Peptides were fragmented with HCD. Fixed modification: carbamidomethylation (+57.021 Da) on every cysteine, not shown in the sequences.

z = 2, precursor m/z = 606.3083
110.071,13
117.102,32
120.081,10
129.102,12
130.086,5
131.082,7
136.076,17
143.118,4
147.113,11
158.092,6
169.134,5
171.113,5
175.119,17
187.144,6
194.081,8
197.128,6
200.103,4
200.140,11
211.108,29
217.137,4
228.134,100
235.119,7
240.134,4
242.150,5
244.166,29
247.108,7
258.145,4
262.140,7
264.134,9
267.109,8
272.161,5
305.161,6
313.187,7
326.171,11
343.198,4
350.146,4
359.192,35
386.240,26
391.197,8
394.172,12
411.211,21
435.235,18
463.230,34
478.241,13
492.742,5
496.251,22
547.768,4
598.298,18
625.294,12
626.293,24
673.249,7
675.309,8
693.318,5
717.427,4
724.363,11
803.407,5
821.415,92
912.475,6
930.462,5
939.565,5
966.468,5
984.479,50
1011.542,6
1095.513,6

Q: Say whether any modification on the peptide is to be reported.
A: No reportable modification.

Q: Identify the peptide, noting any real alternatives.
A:
  VQYPVEHPDK - very high, 99%

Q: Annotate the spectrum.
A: {"b2": 228.134, "y7": 821.415, "y8": 984.479, "y3": 359.192, "internal-PVEH": 463.230, "b2-NH3": 211.108, "y4": 496.251, "y7²⁺": 411.211, "Imm-Y": 136.076, "Imm-H": 110.071, "y4-H2O": 478.241, "y1-H2O": 129.102, "y5": 625.294, "y6": 724.363, "internal-PVE": 326.171, "y1": 147.113, "a2": 200.140, "internal-EH": 267.109, "internal-PVEHPD": 675.309, "b3": 391.197, "y2": 262.140, "internal-HP": 235.119, "internal-PV": 197.128, "y9-NH3": 1095.513, "internal-PV-CO": 169.134, "y7-H2O": 803.407, "y8²⁺": 492.742, "y1-NH3": 130.086, "y8-H2O": 966.468, "y9-H2O²⁺": 547.768, "internal-HPD": 350.146}

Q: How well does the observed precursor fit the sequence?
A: With a calculated m/z of 606.3064, the error comes to +3.1 ppm.

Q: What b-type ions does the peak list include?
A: b2 and b3.

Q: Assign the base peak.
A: Peak at m/z 228.134, assigned b2: the first 2 residues (VQ), charge 1+.